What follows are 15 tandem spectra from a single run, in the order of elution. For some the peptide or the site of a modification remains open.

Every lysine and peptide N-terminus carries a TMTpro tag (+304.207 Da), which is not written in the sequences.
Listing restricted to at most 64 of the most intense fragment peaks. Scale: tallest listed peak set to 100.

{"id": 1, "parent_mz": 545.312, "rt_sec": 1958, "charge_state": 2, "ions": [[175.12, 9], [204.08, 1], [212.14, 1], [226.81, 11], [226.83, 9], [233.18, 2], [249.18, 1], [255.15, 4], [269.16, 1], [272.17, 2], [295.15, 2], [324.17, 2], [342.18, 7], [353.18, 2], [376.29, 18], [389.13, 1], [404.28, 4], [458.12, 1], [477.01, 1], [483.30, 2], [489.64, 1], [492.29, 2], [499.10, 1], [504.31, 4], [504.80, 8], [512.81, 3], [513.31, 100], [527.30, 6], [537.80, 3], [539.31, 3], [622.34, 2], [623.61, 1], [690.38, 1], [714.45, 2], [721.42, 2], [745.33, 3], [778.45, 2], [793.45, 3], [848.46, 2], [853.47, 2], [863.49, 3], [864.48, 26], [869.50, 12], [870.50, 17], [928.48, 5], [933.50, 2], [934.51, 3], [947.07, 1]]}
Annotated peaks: {"175.12": "y1", "539.31": "y5", "404.28": "b1", "721.42": "b4", "778.45": "b5", "295.15": "y2-17", "622.34": "y6-64", "714.45": "b5-64", "376.29": "a1", "513.31": "precursor-64(2+)"}
Proposed sequence: VM[Oxidation]GIGHR
Certainty: very likely, 90%
Theoretical neutral mass: 1088.6085 Da; Intensity explained: 47%; Bond coverage: 5 of 6; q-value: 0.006; Residues whose order the peaks leave open: G3-I4

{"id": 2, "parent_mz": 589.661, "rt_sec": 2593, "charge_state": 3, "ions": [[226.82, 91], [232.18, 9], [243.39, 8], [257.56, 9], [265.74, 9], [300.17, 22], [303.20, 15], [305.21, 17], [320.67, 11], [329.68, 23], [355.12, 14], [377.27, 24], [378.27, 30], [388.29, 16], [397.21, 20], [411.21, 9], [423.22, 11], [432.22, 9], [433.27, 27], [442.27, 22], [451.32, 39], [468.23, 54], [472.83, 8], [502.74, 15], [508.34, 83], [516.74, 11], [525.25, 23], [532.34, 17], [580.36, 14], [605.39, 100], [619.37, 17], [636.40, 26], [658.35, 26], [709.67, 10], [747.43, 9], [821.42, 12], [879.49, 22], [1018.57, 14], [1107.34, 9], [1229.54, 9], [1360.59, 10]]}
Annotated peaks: {"451.32": "y1", "508.34": "y2", "605.39": "y3", "303.20": "y3(2+)", "442.27": "b1", "658.35": "b3", "329.68": "b3(2+)", "821.42": "b4", "411.21": "b4(2+)", "468.23": "b5(2+)", "525.25": "b6(2+)", "320.67": "b3-18(2+)", "516.74": "b6-17(2+)", "305.21": "whole tag"}
Proposed sequence: HSEYNNIPGK
Certainty: near certain, 99%
Theoretical neutral mass: 1765.9608 Da; Intensity explained: 48%; Bond coverage: 8 of 9; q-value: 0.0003; Residues whose order the peaks leave open: S2-E3

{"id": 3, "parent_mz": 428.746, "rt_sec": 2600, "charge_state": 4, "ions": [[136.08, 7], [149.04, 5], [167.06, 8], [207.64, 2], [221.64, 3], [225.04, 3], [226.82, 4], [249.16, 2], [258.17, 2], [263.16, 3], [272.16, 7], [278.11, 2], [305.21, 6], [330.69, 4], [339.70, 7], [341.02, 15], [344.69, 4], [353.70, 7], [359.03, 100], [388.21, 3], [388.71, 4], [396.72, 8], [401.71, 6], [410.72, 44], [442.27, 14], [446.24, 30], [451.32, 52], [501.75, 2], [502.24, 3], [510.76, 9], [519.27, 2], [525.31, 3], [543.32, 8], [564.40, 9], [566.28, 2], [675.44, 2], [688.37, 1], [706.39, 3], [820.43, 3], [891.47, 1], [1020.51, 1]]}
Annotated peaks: {"451.32": "y1", "564.40": "y2", "442.27": "b1", "221.64": "b1(2+)", "543.32": "b2", "272.16": "b2(2+)", "706.39": "b3", "353.70": "b3(2+)", "820.43": "b4", "410.72": "b4(2+)", "891.47": "b5", "446.24": "b5(2+)", "1020.51": "b6", "510.76": "b6(2+)", "675.44": "y3-17", "525.31": "b2-18", "263.16": "b2-18(2+)", "688.37": "b3-18", "344.69": "b3-18(2+)", "401.71": "b4-18(2+)", "501.75": "b6-18(2+)", "502.24": "b6-17(2+)", "566.28": "b7-17(2+)", "278.11": "YN internal", "136.08": "immonium Y", "305.21": "whole tag"}
Proposed sequence: HTYNAEQLK
Certainty: near certain, 99%
Theoretical neutral mass: 1710.9550 Da; Intensity explained: 58%; Bond coverage: 8 of 8; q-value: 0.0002; Residues whose order the peaks leave open: none

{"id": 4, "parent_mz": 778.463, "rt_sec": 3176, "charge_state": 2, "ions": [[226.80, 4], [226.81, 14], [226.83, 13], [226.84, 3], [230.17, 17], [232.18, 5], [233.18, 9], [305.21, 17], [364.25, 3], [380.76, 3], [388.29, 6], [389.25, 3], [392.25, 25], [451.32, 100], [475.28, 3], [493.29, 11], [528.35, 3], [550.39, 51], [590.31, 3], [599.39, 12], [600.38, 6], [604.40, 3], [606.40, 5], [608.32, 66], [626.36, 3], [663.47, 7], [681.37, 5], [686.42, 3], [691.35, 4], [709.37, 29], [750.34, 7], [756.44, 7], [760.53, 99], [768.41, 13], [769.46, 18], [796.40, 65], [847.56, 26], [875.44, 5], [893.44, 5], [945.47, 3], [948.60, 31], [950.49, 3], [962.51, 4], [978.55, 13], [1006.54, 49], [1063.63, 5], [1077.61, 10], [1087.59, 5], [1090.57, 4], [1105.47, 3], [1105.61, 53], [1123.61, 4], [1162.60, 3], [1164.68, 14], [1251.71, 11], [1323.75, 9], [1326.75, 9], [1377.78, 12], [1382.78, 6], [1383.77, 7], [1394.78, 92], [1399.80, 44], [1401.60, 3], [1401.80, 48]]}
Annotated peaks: {"451.32": "y1", "550.39": "y2", "663.47": "y3", "760.53": "y4", "380.76": "y4(2+)", "847.56": "y5", "948.60": "y6", "1063.63": "y7", "1164.68": "y8", "392.25": "b1", "493.29": "b2", "608.32": "b3", "709.37": "b4", "796.40": "b5", "1006.54": "b7", "1105.61": "b8", "475.28": "b2-18", "590.31": "b3-18", "691.35": "b4-18", "875.44": "b6-18", "1087.59": "b8-18", "364.25": "a1", "681.37": "a4", "768.41": "a5", "978.55": "a7", "1077.61": "a8", "769.46": "precursor-18(2+)", "305.21": "whole tag"}
Proposed sequence: STDTSPLVK
Certainty: near certain, 99%
Theoretical neutral mass: 1554.9114 Da; Intensity explained: 65%; Bond coverage: 8 of 8; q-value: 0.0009; Residues whose order the peaks leave open: none

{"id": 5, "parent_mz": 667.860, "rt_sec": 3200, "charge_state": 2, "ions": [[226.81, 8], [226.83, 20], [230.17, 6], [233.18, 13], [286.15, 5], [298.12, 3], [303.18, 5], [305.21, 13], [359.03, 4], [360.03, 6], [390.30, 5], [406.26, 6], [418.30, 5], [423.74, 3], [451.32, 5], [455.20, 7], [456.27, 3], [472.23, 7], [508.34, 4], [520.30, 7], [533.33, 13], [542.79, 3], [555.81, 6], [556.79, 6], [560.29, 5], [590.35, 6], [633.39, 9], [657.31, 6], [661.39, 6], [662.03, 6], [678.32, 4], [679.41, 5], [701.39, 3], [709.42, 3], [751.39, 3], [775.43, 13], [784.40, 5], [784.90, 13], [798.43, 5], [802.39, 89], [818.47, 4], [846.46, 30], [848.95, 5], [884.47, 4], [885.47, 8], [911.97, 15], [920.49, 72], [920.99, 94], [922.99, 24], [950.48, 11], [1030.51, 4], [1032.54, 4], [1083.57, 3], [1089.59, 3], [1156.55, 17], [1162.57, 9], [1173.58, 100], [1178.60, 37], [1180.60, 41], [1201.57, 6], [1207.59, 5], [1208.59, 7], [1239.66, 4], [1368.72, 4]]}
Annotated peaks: {"303.18": "y2", "560.29": "y4", "802.39": "y7", "418.30": "b1", "533.33": "b2", "590.35": "b3", "661.39": "b4", "775.43": "b5", "846.46": "b6", "1032.54": "b7", "286.15": "y2-17", "472.23": "y3-17", "657.31": "y5-17", "390.30": "a1", "633.39": "a4", "818.47": "a6", "305.21": "whole tag"}
Proposed sequence: LDGANAWQR
Certainty: near certain, 99%
Theoretical neutral mass: 1333.7063 Da; Intensity explained: 26%; Bond coverage: 7 of 8; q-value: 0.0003; Residues whose order the peaks leave open: Q8-R9

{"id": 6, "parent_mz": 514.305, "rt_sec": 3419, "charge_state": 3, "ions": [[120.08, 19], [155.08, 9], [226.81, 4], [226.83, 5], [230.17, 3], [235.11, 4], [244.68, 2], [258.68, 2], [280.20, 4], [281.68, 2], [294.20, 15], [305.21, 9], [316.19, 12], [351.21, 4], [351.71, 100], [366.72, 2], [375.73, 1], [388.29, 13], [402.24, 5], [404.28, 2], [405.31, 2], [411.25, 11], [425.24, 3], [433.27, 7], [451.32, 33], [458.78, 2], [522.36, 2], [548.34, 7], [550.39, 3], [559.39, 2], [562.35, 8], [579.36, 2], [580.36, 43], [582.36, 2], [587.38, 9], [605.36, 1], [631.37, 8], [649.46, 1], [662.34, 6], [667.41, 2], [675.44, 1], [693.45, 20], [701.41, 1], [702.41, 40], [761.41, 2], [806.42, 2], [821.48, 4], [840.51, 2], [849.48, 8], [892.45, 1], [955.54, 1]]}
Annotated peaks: {"451.32": "y1", "550.39": "y2", "649.46": "y3", "433.27": "b1", "662.34": "b3", "761.41": "b4", "892.45": "b5", "305.21": "whole tag"}
Proposed sequence: QNDVMVVK
Certainty: very likely, 90%
Theoretical neutral mass: 1539.8940 Da; Intensity explained: 14%; Bond coverage: 6 of 7; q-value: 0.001; Residues whose order the peaks leave open: N2-D3

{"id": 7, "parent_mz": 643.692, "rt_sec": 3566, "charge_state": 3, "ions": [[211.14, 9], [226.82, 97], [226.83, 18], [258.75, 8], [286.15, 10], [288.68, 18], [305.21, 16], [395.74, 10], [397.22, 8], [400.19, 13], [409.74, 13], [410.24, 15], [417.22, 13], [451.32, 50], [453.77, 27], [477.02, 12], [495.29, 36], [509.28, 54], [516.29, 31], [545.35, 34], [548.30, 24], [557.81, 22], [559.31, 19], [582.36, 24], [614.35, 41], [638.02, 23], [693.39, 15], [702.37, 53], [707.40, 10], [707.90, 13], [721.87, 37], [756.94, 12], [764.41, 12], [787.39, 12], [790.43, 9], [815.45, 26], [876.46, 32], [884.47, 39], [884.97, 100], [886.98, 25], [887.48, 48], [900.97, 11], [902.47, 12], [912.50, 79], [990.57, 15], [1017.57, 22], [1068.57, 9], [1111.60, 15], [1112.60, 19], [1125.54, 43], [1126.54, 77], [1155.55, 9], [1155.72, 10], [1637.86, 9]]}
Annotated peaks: {"417.22": "y3", "516.29": "y4", "702.37": "y5", "815.45": "y6", "912.50": "y7", "1111.60": "y9", "288.68": "b2(2+)", "409.74": "b4(2+)", "1017.57": "b6", "509.28": "b6(2+)", "557.81": "b7(2+)", "614.35": "b8(2+)", "707.40": "b9(2+)", "756.94": "b10(2+)", "286.15": "y2-17", "400.19": "y3-17", "559.31": "b2-17", "638.02": "precursor-17(3+)", "397.22": "PLW internal", "410.24": "AQPL internal", "305.21": "whole tag", "707.90": "b9(2+)+i", "1112.60": "y9+i"}
Proposed sequence: RDLEAQPLWVNQR
Certainty: near certain, 99%
Theoretical neutral mass: 1928.0553 Da; Intensity explained: 38%; Bond coverage: 7 of 12; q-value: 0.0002; Residues whose order the peaks leave open: R1-D2, L3-E4, A5-Q6, N11-R13

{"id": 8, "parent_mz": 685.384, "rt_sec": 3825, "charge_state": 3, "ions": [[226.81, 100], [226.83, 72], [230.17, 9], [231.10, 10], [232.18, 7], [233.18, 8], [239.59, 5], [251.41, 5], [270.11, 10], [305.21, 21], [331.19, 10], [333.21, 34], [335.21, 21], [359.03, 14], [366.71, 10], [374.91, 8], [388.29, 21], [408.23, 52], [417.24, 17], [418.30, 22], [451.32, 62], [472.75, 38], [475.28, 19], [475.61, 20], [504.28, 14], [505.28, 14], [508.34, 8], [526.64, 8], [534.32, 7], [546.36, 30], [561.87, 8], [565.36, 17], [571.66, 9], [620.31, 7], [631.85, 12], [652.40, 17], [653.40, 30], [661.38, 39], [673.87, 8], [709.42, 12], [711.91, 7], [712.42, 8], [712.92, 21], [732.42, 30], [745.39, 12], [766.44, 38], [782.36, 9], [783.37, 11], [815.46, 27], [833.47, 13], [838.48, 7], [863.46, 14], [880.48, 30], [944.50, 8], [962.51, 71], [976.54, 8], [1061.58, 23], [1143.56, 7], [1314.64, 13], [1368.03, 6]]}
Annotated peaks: {"451.32": "y1", "565.36": "y2", "652.40": "y3", "709.42": "y4", "766.44": "y5", "880.48": "y6", "418.30": "b1", "546.36": "b2", "661.38": "b3", "732.42": "b4", "833.47": "b5", "962.51": "b6", "1061.58": "b7", "863.46": "y6-17", "976.54": "y7-17", "815.46": "b5-18", "944.50": "b6-18", "305.21": "whole tag"}
Proposed sequence: IQDATEVINGGSNK
Certainty: near certain, 99%
Theoretical neutral mass: 2053.1301 Da; Intensity explained: 40%; Bond coverage: 13 of 13; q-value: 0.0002; Residues whose order the peaks leave open: none

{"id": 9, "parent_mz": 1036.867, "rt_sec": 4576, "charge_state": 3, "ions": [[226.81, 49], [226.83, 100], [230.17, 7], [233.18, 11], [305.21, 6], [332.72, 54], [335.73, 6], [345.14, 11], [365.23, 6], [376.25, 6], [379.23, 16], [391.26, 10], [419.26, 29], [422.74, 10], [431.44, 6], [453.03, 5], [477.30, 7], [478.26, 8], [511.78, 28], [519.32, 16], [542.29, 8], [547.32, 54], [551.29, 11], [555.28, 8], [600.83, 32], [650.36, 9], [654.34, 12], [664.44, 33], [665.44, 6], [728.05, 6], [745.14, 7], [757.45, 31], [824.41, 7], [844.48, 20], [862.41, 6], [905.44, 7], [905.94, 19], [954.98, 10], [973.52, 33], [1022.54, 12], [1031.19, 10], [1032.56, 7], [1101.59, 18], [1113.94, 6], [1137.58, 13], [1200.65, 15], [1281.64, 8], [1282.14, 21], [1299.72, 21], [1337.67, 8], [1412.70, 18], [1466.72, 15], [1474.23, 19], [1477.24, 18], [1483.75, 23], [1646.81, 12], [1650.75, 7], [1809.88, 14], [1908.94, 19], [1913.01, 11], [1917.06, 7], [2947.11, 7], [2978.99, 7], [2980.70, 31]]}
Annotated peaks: {"664.44": "y3", "332.72": "y3(2+)", "1022.54": "y6", "511.78": "y6(2+)", "1137.58": "y7", "1412.70": "y9", "1483.75": "y10", "1646.81": "y11", "1809.88": "y12", "905.44": "y12(2+)", "1908.94": "y13", "954.98": "y13(2+)", "1281.64": "y19(2+)", "419.26": "b1", "547.32": "b2", "757.45": "b4", "844.48": "b5", "973.52": "b6", "1101.59": "b7", "1200.65": "b8", "1299.72": "b9", "1466.72": "y10-17", "391.26": "a1", "519.32": "a2", "1031.19": "precursor-17(3+)", "345.14": "SEQ internal", "555.28": "PLSEQ internal", "654.34": "PLSEQV internal", "305.21": "whole tag", "1282.14": "y19(2+)+i"}
Proposed sequence: NQPLSEQVVYYAFQDNEDGKR
Certainty: near certain, 99%
Theoretical neutral mass: 3107.5809 Da; Intensity explained: 55%; Bond coverage: 14 of 20; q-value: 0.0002; Residues whose order the peaks leave open: P3-L4, F13-Q14, N16-D18, G19-R21

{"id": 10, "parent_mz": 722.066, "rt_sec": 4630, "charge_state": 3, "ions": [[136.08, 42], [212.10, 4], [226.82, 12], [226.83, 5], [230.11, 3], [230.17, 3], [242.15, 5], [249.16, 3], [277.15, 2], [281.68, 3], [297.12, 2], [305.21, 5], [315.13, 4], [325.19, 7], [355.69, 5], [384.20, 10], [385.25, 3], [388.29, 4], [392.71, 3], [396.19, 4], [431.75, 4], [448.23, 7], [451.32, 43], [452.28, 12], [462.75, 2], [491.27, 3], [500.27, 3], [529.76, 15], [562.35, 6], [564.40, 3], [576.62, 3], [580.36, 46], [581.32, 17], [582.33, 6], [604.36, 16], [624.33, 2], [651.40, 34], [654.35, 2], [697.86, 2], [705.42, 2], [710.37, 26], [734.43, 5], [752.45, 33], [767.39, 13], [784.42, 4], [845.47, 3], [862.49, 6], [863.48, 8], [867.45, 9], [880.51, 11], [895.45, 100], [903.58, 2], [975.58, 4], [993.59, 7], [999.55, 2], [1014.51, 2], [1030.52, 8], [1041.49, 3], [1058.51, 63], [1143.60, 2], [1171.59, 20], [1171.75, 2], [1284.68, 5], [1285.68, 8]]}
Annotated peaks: {"451.32": "y1", "580.36": "y2", "651.40": "y3", "752.45": "y4", "880.51": "y5", "993.59": "y6", "452.28": "b1", "710.37": "b3", "767.39": "b4", "895.45": "b5", "1058.51": "b6", "1171.59": "b7", "1284.68": "b8", "562.35": "y2-18", "281.68": "y2-18(2+)", "734.43": "y4-18", "862.49": "y5-18", "863.48": "y5-17", "431.75": "y5-18(2+)", "975.58": "y6-18", "1041.49": "b6-17", "867.45": "a5", "1030.52": "a6", "1143.60": "a7", "212.10": "QT-18 internal", "230.11": "QT internal", "242.15": "LQ internal", "249.16": "YI-28 internal", "277.15": "YI internal", "297.12": "EGQ-18 internal", "315.13": "EGQ internal", "136.08": "immonium Y", "305.21": "whole tag", "1285.68": "b8+i"}
Proposed sequence: FEEGQYILQTAEK
Certainty: near certain, 99%
Theoretical neutral mass: 2163.1709 Da; Intensity explained: 78%; Bond coverage: 11 of 12; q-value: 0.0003; Residues whose order the peaks leave open: none

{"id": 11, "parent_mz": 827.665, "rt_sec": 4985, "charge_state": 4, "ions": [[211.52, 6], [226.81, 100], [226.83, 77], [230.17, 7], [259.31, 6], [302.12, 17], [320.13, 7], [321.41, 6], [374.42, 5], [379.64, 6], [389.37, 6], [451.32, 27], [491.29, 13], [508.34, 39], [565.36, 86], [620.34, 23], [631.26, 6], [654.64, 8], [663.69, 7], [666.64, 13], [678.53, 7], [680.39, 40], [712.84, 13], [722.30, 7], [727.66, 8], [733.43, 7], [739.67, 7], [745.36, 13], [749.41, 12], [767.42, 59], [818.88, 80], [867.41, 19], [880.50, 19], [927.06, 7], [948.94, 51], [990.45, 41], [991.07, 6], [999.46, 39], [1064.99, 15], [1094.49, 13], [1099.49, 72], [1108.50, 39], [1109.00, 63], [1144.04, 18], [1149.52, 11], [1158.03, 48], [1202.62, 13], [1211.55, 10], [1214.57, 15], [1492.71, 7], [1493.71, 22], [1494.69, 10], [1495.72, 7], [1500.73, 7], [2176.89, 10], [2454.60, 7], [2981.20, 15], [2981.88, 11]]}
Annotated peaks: {"451.32": "y1", "508.34": "y2", "565.36": "y3", "680.39": "y4", "767.42": "y5", "880.50": "y6", "491.29": "b1", "620.34": "b2", "1211.55": "b7", "712.84": "b9(2+)", "818.88": "b11(2+)", "867.41": "b12(2+)", "948.94": "b13(2+)", "999.46": "b14(2+)", "1064.99": "b15(2+)", "1108.50": "b16(2+)", "1158.03": "b17(2+)", "1214.57": "b18(2+)", "749.41": "y5-18", "990.45": "b14-18(2+)", "1099.49": "b16-18(2+)", "1149.52": "b17-17(2+)", "302.12": "TMS-18 internal", "320.13": "TMS internal", "1109.00": "b16(2+)+i"}
Proposed sequence: WEPTYDDGRPDPYTMSVILSDGGK
Certainty: near certain, 99%
Theoretical neutral mass: 3306.6364 Da; Intensity explained: 65%; Bond coverage: 17 of 23; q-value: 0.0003; Residues whose order the peaks leave open: P3-D7, G8-R9, P10-D11

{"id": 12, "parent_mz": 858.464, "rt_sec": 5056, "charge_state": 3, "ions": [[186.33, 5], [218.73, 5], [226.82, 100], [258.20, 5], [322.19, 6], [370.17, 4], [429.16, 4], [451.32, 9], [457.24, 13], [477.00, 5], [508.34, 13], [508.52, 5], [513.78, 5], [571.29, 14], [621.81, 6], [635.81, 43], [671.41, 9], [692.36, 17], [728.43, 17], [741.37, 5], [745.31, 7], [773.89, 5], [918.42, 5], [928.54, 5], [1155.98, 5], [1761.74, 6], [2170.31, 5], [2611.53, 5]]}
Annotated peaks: {"451.32": "y1", "508.34": "y2", "671.41": "y3", "728.43": "y4", "928.54": "y6", "457.24": "b6(2+)", "513.78": "b7(2+)", "571.29": "b8(2+)", "635.81": "b9(2+)", "692.36": "b10(2+)", "773.89": "b11(2+)"}
Proposed sequence: DHGLADLDELYVTVGYGK
Certainty: likely, 75%
Other possibilities: DHGIADLDELYVTVGYGK [long shot, 25%]
These differ only by I and L, which have the same mass.

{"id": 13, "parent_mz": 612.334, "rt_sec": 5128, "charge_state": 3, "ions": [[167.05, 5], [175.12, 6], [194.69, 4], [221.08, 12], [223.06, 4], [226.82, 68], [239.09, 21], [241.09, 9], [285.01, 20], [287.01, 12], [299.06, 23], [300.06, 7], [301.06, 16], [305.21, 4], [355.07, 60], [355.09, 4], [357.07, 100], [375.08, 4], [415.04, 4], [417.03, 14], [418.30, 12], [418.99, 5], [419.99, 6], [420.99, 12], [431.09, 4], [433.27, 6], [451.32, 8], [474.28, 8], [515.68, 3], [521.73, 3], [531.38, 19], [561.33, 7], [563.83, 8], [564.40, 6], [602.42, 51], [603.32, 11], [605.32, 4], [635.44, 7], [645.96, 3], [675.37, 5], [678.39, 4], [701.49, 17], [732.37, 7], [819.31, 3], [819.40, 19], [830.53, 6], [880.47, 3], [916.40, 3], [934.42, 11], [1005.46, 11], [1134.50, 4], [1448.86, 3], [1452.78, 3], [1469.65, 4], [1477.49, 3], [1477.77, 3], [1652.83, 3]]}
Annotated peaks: {"175.12": "y1", "474.28": "y3", "603.32": "y4", "732.37": "y5", "819.40": "y6", "934.42": "y7", "1005.46": "y8", "1134.50": "y9", "418.30": "b1", "531.38": "b2", "602.42": "b3", "701.49": "b4", "830.53": "b5", "916.40": "y7-18", "305.21": "whole tag"}
Proposed sequence: LLAVEADSEEWIR
Certainty: near certain, 99%
Theoretical neutral mass: 1833.9797 Da; Intensity explained: 27%; Bond coverage: 11 of 12; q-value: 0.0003; Residues whose order the peaks leave open: W11-I12

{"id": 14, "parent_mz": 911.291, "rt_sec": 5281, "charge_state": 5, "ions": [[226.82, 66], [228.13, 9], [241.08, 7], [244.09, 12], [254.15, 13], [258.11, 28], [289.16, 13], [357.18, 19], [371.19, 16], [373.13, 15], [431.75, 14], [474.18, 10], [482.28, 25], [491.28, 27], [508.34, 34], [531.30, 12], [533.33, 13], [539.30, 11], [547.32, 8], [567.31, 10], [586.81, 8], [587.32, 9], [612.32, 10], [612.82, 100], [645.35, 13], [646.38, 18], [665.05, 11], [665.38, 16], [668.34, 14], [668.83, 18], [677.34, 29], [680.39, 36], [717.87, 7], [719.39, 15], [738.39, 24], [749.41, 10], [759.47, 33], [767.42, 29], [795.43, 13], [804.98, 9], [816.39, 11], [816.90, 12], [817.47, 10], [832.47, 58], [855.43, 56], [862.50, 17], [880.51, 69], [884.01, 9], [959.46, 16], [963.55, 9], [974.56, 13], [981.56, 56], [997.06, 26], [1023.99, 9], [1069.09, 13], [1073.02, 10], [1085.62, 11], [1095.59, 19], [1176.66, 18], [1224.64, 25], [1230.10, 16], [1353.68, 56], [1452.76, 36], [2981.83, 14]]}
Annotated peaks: {"508.34": "y2", "1176.66": "y8", "804.98": "y9(2+)", "884.01": "y11(2+)", "997.06": "y13(2+)", "665.05": "y13(3+)", "1069.09": "y15(2+)", "547.32": "b2", "646.38": "b3", "759.47": "b4", "974.56": "b6", "531.30": "y7-18(2+)", "665.38": "y13(3+)+i"}
Proposed sequence: NQVLSQSEVDALLAAVSDGDVGSPEASKPETQNVGK
Certainty: very likely, 90%
Theoretical neutral mass: 4551.4126 Da; Intensity explained: 16%; Bond coverage: 10 of 35; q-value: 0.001; Residues whose order the peaks leave open: N1-Q2, S5-Q6, S7-V21, G22-S23, P24-E25, A26-S27, P29-V34, G35-K36

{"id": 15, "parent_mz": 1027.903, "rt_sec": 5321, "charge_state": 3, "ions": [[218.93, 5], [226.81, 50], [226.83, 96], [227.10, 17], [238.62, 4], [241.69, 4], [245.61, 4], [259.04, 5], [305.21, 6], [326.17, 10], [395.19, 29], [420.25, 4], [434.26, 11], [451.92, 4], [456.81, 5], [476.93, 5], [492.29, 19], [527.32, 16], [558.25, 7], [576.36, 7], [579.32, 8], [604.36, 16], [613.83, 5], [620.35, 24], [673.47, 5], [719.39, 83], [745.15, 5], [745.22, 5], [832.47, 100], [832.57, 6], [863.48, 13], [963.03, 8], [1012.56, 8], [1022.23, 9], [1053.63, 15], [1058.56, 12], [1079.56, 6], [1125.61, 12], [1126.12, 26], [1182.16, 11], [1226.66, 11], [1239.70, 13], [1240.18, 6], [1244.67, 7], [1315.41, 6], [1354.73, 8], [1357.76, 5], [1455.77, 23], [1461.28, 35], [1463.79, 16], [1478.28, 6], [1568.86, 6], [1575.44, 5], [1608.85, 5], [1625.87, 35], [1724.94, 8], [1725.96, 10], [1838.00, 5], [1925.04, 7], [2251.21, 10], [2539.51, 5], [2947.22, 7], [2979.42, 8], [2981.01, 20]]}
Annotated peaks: {"492.29": "y4", "1053.63": "y6", "527.32": "y6(2+)", "1239.70": "y8", "620.35": "y8(2+)", "1354.73": "y9", "1455.77": "y10", "1568.86": "y11", "1625.87": "y12", "1724.94": "y13", "1838.00": "y14", "1925.04": "y15", "963.03": "y15(2+)", "1012.56": "y16(2+)", "1125.61": "y18(2+)", "1182.16": "y19(2+)", "434.26": "b1", "604.36": "b3", "719.39": "b4", "832.47": "b5", "1058.56": "b7", "1244.67": "b9", "1357.76": "b10", "1608.85": "y12-17", "1226.66": "b9-18", "576.36": "a3", "1022.23": "precursor-17(3+)", "227.10": "PE internal", "326.17": "DIP internal", "305.21": "whole tag", "1126.12": "y18(2+)+i", "1725.96": "y13+i"}
Proposed sequence: EGLDIPEVSLVGITDADKEGFLR
Certainty: near certain, 99%
Theoretical neutral mass: 3080.6891 Da; Intensity explained: 58%; Bond coverage: 15 of 22; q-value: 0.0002; Residues whose order the peaks leave open: G2-L3, P6-E7, A16-D17, K18-E19, G20-R23

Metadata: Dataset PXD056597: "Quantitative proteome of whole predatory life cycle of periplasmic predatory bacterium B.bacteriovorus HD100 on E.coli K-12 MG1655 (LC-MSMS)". Taxon: Bdellovibrio bacteriovorus HD100. Experimental condition: strain: HD100 and K-12 MG1655; material: cell pellet; genotype: wild type; medium: Ca/HEPES buffer. Digestion was done with trypsin. Run on Orbitrap Fusion Lumos.